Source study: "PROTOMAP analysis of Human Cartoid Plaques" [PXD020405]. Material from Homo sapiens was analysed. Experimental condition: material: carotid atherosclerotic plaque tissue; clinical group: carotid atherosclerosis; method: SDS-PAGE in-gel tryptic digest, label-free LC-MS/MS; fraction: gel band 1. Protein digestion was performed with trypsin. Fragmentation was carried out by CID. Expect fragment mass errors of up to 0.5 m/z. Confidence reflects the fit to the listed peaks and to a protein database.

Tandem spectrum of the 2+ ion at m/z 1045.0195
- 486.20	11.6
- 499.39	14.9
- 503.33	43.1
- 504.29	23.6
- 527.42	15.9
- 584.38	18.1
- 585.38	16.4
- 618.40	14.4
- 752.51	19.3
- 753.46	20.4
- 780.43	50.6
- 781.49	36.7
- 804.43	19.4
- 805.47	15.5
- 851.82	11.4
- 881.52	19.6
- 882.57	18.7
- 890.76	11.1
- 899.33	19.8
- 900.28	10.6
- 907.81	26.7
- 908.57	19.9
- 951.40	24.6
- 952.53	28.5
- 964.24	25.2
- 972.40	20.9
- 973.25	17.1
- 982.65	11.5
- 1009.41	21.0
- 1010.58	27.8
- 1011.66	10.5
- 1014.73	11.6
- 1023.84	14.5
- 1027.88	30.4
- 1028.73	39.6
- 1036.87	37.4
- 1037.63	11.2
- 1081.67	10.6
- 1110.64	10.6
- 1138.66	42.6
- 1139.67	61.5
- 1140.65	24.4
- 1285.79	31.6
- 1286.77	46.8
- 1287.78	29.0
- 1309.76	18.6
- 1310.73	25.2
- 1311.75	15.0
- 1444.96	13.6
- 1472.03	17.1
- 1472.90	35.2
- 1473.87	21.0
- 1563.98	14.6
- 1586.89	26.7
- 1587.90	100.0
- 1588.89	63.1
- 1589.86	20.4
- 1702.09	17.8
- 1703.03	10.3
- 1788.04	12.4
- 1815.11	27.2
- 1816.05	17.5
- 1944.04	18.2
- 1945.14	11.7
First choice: REQLGPVTQEFWDNLEK (confidence 99%)
Modified residues: none
Molecular formula: C93H141N25O30
Error: -1.5 ppm
Matched intensity: 29%
Measured neutral mass: 2088.024 Da
Order taken from the database: R1-L4, P6-V7, N14-K17
Ion assignments: y4+ (503.33); y5+ (618.40); y6+ (804.43); y7+ (951.40); y10+ (1309.76); y12++ (753.46); b4+ (527.42); b5+ (584.38); b7+ (780.43); b8+ (881.52); b9+ (1009.41); b10+ (1138.66); b11+ (1285.79); b13+ (1586.89); a4+ (499.39); a7+ (752.51); a10+ (1110.64); precursor-NH3++ (1036.87)